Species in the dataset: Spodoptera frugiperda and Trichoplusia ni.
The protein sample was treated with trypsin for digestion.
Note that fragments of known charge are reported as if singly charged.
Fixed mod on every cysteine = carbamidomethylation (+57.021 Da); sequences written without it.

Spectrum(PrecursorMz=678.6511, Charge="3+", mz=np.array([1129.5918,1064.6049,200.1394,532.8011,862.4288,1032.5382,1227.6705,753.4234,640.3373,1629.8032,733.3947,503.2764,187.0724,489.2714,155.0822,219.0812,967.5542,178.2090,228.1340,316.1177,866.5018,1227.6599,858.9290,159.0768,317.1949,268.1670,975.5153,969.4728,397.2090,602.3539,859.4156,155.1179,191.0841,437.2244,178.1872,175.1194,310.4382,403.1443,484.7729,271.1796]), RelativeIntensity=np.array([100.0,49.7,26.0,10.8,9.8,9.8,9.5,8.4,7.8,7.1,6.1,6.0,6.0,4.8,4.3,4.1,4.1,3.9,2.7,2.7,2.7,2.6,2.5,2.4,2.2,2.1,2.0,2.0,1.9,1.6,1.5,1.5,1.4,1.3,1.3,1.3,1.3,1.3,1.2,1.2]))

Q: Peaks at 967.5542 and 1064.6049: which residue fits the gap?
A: Observed 97.0507, residue mass 97.0528, matched to proline (P).

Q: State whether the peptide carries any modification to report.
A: No.

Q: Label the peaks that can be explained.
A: y9 = 1064.6049; y9²⁺ = 532.8011; y6 = 753.4234; y5 = 640.3373; y14 = 1629.8032; y4 = 503.2764; b2 = 187.0724; y8 = 967.5542; internal GEE = 316.1177; y7 = 866.5018; y10 = 1227.6599; y15²⁺ = 858.9290; a2 = 159.0768; y3 = 317.1949; y1 = 175.1194

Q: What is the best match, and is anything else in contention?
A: ADMSSGEEYPTLLHWAAR
ID confidence: 99%

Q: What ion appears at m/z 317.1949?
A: m/z 317.1949, ion y3, the last 3 residues (AAR), charge 1+.

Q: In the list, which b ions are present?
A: b2.

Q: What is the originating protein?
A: SFRICE_008493 (SFRICE_008493, A0A2H1WYN9, Spodoptera frugiperda), residues 506 to 523 (not unique: other genes encoding it, 2).

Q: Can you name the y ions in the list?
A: y1, y3, y4, y5, y6, y7, y8, y9, y10, y14 and y15.